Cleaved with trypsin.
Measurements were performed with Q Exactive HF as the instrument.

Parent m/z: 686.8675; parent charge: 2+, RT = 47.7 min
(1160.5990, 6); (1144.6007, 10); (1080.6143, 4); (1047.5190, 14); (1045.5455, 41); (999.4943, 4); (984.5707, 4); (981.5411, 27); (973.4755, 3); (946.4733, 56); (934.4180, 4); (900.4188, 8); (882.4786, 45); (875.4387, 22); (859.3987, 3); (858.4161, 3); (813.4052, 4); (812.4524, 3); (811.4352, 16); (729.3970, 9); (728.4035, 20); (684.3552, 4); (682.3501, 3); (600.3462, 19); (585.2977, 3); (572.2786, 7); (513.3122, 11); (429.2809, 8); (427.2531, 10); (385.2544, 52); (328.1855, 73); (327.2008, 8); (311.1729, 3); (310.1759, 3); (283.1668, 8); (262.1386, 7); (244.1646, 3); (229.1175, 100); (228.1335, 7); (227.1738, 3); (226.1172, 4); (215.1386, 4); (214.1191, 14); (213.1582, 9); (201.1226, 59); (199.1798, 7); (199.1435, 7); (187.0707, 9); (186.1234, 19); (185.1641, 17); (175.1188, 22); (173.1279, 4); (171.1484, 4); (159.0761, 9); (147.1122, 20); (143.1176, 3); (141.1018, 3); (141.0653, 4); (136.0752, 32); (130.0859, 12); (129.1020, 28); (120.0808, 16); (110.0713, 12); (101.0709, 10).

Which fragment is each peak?
y1+ +R 175.1188 | y3+ +PL 385.2544 | y4+ +Q 513.3122 | y5+ +S 600.3462 | y6+ +Q 728.4035 | y7+ +M[Oxidation] 875.4387 | y8+ +A 946.4733 | y9+ +V 1045.5455 | y10+ +V 1144.6007 | b2+ +DL 229.1175 | b3+ +V 328.1855 | b4+ +V 427.2531 | y7-CH4SO+ 811.4352 | y7-NH3+ 858.4161 | y8-CH4SO+ 882.4786 | y9-CH4SO+ 981.5411 | y10-CH4SO+ 1080.6143 | b3-H2O+ 310.1759 | a2+ 201.1226 | int(VV-CO) 171.1484 | int(LV-CO) 185.1641 | int(VV) 199.1435 | int(LV) 213.1582 | int(QP) 226.1172 | immonium Q 101.0709

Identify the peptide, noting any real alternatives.
DLVVAM[Oxidation]QSQPLR - secure

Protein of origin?
Uncharacterized protein (A0A7M7H372), residues 111 to 122; the same sequence is also encoded elsewhere (other genes: 1).

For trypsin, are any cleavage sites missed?
No missed sites.

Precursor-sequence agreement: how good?
Theory gives m/z 686.8663; the error is then +1.8 ppm.

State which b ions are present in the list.
b2, b3 and b4.